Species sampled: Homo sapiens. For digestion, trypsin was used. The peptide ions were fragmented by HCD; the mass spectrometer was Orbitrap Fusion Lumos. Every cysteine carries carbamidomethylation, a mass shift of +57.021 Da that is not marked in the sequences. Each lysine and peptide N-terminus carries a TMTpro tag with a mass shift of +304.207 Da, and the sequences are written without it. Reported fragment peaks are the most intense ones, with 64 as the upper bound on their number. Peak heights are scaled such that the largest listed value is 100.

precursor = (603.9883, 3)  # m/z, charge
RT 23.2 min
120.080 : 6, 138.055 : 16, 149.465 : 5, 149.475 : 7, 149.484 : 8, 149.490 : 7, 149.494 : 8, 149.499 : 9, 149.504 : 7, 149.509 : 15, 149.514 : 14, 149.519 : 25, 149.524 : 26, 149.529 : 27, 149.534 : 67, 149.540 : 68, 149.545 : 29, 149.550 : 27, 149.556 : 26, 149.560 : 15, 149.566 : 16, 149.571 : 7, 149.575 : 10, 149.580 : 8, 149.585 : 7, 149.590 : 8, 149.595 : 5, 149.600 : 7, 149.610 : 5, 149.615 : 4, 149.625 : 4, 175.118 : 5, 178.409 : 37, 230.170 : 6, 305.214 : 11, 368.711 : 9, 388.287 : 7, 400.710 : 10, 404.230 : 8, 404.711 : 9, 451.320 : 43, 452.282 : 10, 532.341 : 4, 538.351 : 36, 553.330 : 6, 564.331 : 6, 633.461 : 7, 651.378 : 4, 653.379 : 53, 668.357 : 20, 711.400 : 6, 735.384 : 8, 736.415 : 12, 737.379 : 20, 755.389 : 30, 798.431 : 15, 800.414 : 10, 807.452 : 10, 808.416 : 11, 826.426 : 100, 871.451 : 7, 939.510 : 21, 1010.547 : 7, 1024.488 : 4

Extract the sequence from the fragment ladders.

Charge 3+ and m/z 603.9883 put the neutral mass of the precursor at 1808.943 Da.

y ions in order from the C-terminus, measured from water plus a proton (19.018):
y1 451.320: +432.302 = K(+304.21)
y2 538.351: +87.031 = S
y3 653.379: +115.028 = maybe D
y4 800.414: +147.035 = M(+15.99)
y5 871.451: +71.037 = A
What remains between the final y ion and the whole peptide (MH+)? 938.50 = a stretch that the mass alone does not identify

We read the b series from the N-terminus, starting from a proton (1.007):
b1 452.282: +451.275 = F with the terminal +304.21
b2 553.330: +101.048 = T
b3 668.357: +115.027 = D
b4 755.389: +87.032 = S
b5 826.426: +71.037 = A
b6 939.510: +113.084 = L/I
b7 1010.547: +71.037 = A

From these steps alone: FTDSALAM(ox)[115.028]SK. Leu and Ile weigh the same, so both are written L.

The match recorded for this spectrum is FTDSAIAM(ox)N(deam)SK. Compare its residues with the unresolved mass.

115.028: N(deam), 115.027 by calculation
Total: 1808.948 Da calculated, 1808.943 Da from the precursor.

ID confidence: firm, 99%
Peak annotations: {"826.426": "b5", "653.379": "y3", "451.320": "y1", "538.351": "y2", "755.389": "b4", "939.510": "b6", "668.357": "b3", "737.379": "b4-H2O", "798.431": "a5", "736.415": "y4-CH4SO", "808.416": "b5-H2O", "305.214": "whole tag", "452.282": "b1", "807.452": "y5-CH4SO", "800.414": "y4", "400.710": "y4^2+", "368.711": "y4-CH4SO^2+", "871.451": "y5", "1010.547": "b7", "553.330": "b2", "120.080": "imm(F)"}